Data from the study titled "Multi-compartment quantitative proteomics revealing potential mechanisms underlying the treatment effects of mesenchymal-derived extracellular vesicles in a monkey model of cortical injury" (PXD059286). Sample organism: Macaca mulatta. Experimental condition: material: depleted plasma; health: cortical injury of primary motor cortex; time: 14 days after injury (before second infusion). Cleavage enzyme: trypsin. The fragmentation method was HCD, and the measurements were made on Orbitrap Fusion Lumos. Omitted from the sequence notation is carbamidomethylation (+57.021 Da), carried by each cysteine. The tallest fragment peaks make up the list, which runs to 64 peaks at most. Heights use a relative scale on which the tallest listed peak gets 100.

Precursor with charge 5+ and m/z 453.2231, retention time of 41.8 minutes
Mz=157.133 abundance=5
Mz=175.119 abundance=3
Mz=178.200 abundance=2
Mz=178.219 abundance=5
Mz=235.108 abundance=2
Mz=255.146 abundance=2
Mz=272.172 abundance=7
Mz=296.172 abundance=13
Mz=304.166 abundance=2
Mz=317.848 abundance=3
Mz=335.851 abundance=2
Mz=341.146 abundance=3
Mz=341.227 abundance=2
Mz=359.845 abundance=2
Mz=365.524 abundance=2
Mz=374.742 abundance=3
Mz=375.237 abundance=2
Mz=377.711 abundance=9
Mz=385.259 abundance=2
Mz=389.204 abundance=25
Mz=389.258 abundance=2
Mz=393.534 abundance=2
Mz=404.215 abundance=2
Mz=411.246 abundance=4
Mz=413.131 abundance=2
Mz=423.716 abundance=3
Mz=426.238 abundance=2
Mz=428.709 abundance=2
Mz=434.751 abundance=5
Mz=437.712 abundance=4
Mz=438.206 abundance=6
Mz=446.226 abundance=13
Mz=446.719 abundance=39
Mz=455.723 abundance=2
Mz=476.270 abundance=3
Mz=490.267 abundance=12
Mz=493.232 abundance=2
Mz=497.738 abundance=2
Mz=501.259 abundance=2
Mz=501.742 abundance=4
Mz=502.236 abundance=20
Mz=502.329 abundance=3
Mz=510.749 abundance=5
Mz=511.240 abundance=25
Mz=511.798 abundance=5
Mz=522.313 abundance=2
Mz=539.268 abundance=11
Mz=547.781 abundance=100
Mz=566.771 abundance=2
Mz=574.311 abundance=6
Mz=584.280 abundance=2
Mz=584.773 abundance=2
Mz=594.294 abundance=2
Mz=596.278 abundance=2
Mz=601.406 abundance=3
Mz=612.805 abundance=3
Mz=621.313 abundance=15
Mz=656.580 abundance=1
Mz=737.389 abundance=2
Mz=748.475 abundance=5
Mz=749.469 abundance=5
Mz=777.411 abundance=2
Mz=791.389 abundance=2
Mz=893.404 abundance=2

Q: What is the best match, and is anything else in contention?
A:
1. AIRCPRPQDFEN(deam)GEYRPR: very high

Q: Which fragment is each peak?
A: y1+ +R 175.119, y2+ +P 272.172, y4++ +YR 296.172, y6++ +GE 389.204, y7++ +N(deam) 446.719, y8++ +E 511.240, y9++ +F 584.773, b3+ +AIR 341.227, b4+ +C 501.259, b6++ +PR 377.711, b7++ +P 426.238, b8++ +Q 490.267, b9++ +D 547.781, b9+++ 365.524, b10++ +F 621.313, y2-NH3+ 255.146, y3-NH3+ 411.246, y4-NH3+ 574.311, y7-H2O++ 437.712, y7-NH3++ 438.206, y8-H2O++ 502.236, b6-NH3+ 737.389, b9-NH3++ 539.268, b10-NH3++ 612.805, a2+ 157.133, int. PQD 341.146

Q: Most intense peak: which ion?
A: The annotation at m/z 547.781 is b9++, which stands for the first 9 residues (AIRCPRPQD), charge 2+.

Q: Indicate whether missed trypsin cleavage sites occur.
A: 1; cleavage was missed after R3.

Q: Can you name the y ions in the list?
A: y1, y2, y4, y6, y7, y8 and y9.

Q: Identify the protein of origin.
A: Complement C2 (C2, F6YJW2), residues 602 to 619 (not unique: other genes encoding it, 1).